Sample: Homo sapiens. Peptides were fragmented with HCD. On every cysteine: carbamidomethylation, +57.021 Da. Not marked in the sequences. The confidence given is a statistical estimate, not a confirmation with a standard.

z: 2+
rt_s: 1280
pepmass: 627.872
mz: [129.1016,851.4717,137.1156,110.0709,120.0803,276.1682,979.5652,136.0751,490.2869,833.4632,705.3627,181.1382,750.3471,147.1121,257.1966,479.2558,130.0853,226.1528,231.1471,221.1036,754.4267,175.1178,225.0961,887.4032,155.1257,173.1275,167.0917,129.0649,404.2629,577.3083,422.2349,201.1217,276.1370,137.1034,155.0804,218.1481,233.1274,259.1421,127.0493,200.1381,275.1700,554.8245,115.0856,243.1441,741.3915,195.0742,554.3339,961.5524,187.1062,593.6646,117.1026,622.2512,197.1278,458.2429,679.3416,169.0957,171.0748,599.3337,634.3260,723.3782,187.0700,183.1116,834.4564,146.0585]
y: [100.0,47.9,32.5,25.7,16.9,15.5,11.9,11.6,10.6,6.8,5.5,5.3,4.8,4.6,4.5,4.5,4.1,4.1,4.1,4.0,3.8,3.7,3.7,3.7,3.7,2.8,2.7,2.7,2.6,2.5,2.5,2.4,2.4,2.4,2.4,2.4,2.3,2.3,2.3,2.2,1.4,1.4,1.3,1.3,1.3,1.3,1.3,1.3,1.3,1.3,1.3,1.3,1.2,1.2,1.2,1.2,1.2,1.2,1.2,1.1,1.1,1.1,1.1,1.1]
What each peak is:
129.1016 y1-H2O
851.4717 y8
120.0803 immonium F
276.1682 b2
979.5652 y9
490.2869 y9^2
147.1121 y1
479.2558 y5
130.0853 y1-NH3
754.4267 y7
404.2629 b3
577.3083 int PKFGF
422.2349 y4
201.1217 y2-NH3
218.1481 y2
259.1421 b2-NH3
200.1381 y2-H2O
275.1700 y3
554.3339 y10^2
634.3260 int PKFGFG
Likeliest peptide: FKKPKFGFGAK
Confidence in the match: high
Competing matches: none close
Calculated monoisotopic mass: 1253.7285 Da
Matched intensity: 59%
Backbone bonds with an ion: 9 of 10
Protein: Neuroblast differentiation-associated protein AHNAK (AHNAK, Q09666)
Residues: 4975-4985
Observed mass: 1253.729 Da
Stretches of unproven order: K5-F6